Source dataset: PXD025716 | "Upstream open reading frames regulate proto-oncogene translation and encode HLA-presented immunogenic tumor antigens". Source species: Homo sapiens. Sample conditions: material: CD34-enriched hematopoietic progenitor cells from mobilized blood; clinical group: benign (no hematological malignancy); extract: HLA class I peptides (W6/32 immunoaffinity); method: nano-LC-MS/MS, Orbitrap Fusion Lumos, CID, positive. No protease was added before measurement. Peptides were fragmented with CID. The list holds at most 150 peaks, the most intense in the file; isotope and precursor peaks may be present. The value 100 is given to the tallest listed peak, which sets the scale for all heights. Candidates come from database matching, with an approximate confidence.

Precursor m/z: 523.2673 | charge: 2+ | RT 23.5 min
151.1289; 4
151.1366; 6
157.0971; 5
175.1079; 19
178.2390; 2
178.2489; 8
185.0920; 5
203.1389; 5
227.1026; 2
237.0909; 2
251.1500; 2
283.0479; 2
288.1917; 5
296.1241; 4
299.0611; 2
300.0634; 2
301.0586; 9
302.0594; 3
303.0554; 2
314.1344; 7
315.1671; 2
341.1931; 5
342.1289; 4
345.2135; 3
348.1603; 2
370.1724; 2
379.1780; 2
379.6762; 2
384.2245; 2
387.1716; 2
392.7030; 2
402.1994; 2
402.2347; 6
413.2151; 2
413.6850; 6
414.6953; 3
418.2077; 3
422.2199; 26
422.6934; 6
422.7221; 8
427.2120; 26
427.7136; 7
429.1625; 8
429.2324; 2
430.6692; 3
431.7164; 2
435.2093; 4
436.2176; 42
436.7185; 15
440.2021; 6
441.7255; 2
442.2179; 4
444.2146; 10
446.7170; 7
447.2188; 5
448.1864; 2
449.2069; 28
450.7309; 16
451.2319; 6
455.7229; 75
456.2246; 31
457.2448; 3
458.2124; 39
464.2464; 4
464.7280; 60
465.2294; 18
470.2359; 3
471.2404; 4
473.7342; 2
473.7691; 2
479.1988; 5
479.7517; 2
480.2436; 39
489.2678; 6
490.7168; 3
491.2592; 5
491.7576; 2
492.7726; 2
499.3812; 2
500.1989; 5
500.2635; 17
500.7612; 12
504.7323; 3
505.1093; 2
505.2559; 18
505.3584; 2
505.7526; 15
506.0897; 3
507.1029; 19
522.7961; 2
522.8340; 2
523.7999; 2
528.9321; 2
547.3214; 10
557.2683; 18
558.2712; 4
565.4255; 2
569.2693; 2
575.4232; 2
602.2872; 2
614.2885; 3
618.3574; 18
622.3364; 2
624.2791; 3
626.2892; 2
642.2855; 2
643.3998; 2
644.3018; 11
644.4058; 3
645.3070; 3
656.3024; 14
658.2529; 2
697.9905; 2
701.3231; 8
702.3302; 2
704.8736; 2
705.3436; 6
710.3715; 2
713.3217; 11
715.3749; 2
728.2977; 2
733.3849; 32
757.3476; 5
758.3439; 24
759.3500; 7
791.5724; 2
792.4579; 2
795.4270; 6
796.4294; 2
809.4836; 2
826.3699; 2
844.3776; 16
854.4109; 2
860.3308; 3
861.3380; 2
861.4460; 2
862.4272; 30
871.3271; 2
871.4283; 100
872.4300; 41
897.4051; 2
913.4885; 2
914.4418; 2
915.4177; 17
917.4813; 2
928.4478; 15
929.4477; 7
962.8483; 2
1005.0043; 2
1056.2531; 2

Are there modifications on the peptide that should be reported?
No, none.

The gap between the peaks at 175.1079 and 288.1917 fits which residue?
The two peaks differ by 113.0838; this matches leucine or isoleucine (L/I), residue mass 113.0841.

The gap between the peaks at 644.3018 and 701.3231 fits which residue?
The gap is 57.0213, which matches glycine (G), residue mass 57.0215.

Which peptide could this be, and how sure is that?
SPRSESGGLGV (prob. 0.99)

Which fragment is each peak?
a2 at 157.0971 | y2 at 175.1079 | b2 at 185.0920 | y3 at 288.1917 | SGGL internal at 315.1671 | b3 at 341.1931 | y4 at 345.2135 | y5 at 402.2347 | y9-H2O 2+ at 422.2199 | y9-H2O 2+ 13C at 422.7221 | b9-H2O 2+ at 427.2120 | b9-H2O 2+ 13C at 427.7136 | b9 2+ at 436.2176 | b9 2+ 13C at 436.7185 | b10-H2O 2+ at 455.7229 | b10-H2O 2+ 13C at 456.2246 | b10 2+ at 464.7280 | b10 2+ 13C at 465.2294 | PRSE internal at 470.2359 | y10-NH3 2+ at 471.2404 | y10 2+ at 479.7517 | y6 at 489.2678 | b5 at 557.2683 | b5 13C at 558.2712 | PRSESG internal at 614.2885 | b6-H2O at 626.2892 | b6 at 644.3018 | b6 13C at 645.3070 | b7 at 701.3231 | b7 13C at 702.3302 | y8 at 705.3436 | b8 at 758.3439 | b8 13C at 759.3500 | y9 at 861.4460 | b9 at 871.4283 | b9 13C at 872.4300 | b10 at 928.4478 | b10 13C at 929.4477

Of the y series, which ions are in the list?
y2, y3, y4, y5, y6, y8, y9 and y10.

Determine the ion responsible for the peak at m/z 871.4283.
m/z 871.4283 = b9; the first 9 residues (SPRSESGGL), charge 1+.

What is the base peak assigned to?
The peak at m/z 871.4283 comes from b9, that is, the first 9 residues (SPRSESGGL), charge 1+.